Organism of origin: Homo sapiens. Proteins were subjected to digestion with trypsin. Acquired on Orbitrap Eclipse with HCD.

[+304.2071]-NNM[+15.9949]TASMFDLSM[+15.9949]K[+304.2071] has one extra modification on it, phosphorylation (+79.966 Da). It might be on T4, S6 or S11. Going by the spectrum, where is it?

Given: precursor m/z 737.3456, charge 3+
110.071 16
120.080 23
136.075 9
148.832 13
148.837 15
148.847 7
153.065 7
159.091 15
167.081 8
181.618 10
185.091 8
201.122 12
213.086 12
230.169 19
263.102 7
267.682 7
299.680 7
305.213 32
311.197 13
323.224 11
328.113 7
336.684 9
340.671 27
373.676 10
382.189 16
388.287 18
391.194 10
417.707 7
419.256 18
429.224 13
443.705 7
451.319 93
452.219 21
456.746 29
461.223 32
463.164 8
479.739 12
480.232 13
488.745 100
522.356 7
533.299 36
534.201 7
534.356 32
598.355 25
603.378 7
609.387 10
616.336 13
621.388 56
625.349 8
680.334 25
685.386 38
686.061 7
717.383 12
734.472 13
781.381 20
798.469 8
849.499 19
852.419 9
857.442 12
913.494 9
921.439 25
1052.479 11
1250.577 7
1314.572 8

b4 at 781.381 and b5 at 852.419 can be matched with the modification on S6, but not with it on T4. It is S6, and not S11, that fits y3 at 685.386, y4 at 798.469 and y5 at 913.494. It is on S6, making the peptide [+304.2071]-NNM[+15.9949]TAS[+79.9663]MFDLSM[+15.9949]K[+304.2071].

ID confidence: 99%
Marked peaks: 120.080 Imm-F | 267.682 y2-64(2+) | 299.680 y2(2+) | 305.213 tag ion | 419.256 b1 | 451.319 y1 | 533.299 b2 | 534.356 y2-64 | 598.355 y2 | 616.336 b3-64 | 621.388 y3-64 | 680.334 b3 | 685.386 y3 | 717.383 b4-64 | 734.472 y4-64 | 781.381 b4 | 798.469 y4 | 849.499 y5-64 | 852.419 b5 | 913.494 y5 | 921.439 b6-98 | 1052.479 b7-98 | 1314.572 b9-98